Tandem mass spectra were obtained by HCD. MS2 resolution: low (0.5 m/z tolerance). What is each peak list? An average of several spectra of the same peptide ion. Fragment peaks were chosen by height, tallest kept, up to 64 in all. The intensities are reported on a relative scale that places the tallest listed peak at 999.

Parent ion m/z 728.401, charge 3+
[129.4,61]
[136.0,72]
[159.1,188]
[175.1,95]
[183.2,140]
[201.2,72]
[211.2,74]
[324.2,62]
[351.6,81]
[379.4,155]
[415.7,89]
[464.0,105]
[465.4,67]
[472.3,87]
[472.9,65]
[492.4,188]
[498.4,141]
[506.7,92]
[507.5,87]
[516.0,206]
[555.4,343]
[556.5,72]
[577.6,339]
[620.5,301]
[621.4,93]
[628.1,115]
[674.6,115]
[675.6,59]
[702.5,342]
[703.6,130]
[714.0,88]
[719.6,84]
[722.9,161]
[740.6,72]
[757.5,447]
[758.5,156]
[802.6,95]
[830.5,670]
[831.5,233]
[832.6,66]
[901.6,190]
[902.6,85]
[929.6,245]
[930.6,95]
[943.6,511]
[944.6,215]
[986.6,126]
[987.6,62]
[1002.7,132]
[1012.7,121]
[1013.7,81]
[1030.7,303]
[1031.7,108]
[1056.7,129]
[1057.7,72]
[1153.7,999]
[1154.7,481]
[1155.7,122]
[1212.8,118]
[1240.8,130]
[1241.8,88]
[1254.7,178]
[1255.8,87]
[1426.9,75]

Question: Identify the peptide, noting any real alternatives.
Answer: RVLEGFQVTPIWHQGFIR (high)

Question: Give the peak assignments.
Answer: immonium W at 159.1, y1 at 175.1, y6++ at 379.4, b7++ at 415.7, b8++ at 465.4, y7++ at 472.3, y4 at 492.4, b4 at 498.4, b9++ at 516.0, b5 at 555.4, b5 M+1 at 556.5, y9++ at 577.6, y5 at 620.5, y5 M+1 at 621.4, y10++ at 628.1, b6 at 702.5, b6 M+1 at 703.6, b12++ at 714.0, y6-NH3 at 740.6, y6 at 757.5, y6 M+1 at 758.5, b7 at 830.5, b7 M+1 at 831.5, a8 at 901.6, b8 at 929.6, b8 M+1 at 930.6, y7 at 943.6, y7 M+1 at 944.6, b9-H2O at 1012.7, b9-H2O M+1 at 1013.7, b9 at 1030.7, b9 M+1 at 1031.7, y8 at 1056.7, y8 M+1 at 1057.7, y9 at 1153.7, y9 M+1 at 1154.7, b11 at 1240.8, b11 M+1 at 1241.8, y10 at 1254.7, y10 M+1 at 1255.8, b12 at 1426.9